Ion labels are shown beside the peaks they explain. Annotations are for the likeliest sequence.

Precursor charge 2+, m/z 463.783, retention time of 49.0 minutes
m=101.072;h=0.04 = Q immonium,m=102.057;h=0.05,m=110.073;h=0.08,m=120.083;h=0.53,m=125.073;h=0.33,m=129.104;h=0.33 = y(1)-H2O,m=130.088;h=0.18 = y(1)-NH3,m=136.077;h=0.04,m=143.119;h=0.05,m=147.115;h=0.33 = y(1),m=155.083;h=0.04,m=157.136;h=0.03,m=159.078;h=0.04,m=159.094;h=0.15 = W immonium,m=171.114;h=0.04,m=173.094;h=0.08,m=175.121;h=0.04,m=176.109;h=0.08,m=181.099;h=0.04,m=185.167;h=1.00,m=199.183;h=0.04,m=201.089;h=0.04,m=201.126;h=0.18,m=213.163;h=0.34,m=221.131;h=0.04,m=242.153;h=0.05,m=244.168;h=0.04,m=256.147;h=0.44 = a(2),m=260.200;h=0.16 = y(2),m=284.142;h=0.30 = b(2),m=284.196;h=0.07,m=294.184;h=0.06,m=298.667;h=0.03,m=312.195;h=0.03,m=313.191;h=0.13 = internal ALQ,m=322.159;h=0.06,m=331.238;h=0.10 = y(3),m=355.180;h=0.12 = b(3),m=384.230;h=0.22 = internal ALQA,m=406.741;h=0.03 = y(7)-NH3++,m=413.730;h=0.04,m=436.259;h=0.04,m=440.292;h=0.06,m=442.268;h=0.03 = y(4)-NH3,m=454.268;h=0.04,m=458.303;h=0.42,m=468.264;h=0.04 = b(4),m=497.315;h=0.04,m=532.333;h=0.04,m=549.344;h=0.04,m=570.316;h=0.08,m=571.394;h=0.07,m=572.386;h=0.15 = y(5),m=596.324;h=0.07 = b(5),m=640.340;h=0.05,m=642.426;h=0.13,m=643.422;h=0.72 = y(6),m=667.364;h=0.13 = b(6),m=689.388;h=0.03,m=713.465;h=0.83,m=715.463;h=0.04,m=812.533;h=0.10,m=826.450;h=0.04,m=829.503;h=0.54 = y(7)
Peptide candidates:
1. PWALQAIK: 0.99
Molecular formula: C45H71N11O10
Theoretical neutral mass: 925.5385 Da
Matched intensity: 43%
Bonds covered: 7 of 7
From protein: Aldehyde-alcohol dehydrogenase (adhE, A0AB35G039)
Location: 708-715
Organism: Leuconostoc gelidum

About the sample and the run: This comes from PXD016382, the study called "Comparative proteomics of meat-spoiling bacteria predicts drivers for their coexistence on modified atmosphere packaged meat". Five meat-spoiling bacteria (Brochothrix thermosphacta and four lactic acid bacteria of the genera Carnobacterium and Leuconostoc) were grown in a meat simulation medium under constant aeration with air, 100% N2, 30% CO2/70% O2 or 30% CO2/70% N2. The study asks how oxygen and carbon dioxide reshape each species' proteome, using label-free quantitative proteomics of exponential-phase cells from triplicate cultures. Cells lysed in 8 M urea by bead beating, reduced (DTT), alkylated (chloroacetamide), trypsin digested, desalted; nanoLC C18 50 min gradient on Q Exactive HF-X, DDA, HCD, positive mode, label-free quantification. Experimental condition: material: bacterial cells; medium: meat simulation medium; time: exponential growth phase. Protein cleavage by trypsin. Fragmentation was carried out by HCD, with Q Exactive HF-X as the instrument.